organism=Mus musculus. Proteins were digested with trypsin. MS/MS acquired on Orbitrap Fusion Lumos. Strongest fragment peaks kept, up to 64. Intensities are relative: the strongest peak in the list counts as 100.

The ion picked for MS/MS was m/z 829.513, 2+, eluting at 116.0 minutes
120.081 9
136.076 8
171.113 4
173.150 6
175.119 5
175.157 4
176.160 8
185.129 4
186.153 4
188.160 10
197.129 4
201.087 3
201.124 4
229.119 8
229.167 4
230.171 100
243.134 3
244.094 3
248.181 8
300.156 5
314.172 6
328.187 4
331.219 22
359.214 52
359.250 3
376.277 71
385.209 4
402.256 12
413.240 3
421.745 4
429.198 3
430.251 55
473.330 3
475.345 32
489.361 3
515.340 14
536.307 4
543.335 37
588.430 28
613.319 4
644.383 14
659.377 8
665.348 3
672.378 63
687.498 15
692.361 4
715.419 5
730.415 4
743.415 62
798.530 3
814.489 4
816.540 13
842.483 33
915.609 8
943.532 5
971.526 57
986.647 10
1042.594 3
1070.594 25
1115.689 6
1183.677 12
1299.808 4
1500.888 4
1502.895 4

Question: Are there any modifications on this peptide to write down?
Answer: Yes, it bears a TMT 6/10/11-plex tag on the N-terminus and a TMT 6/10/11-plex tag on K11.

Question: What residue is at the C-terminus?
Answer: Lysine, symbol K.

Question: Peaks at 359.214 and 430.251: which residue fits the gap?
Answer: Spacing 71.037 -> alanine (A), residue mass 71.037.

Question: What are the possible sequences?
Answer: {"(+229.16)-EALEAVEVLVK(+229.16)": 0.99}

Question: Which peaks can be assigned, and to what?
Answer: 171.11: internal-AV, 185.13: internal-AL, 201.09: internal-EA, 201.12: internal-VE-28, 229.12: internal-VE, 230.17: intact tag, 243.13: internal-LE, 300.16: internal-EAV, 314.17: internal-ALE, 328.19: internal-VEV, 331.22: a1, 359.21: b1, 359.25: y1-17, 376.28: y1, 385.21: internal-ALEA, 402.26: a2, 413.24: internal-LEAV, 429.20: internal-EAVE, 430.25: b2, 475.35: y2, 515.34: a3, 543.34: b3, 588.43: y3, 644.38: a4, 672.38: b4, 687.50: y4, 715.42: a5, 743.42: b5, 798.53: y5-18, 814.49: a6, 816.54: y5, 842.48: b6, 915.61: y6, 943.53: a7, 971.53: b7, 986.65: y7, 1042.59: a8, 1070.59: b8, 1115.69: y8, 1183.68: b9, 1299.81: y10

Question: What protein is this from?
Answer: Cytoskeleton-associated protein 5 (Ckap5, A2AGT5), residues 298 to 308.

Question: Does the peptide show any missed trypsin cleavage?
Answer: Missed sites: 0.

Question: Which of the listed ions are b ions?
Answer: b1, b2, b3, b4, b5, b6, b7, b8 and b9.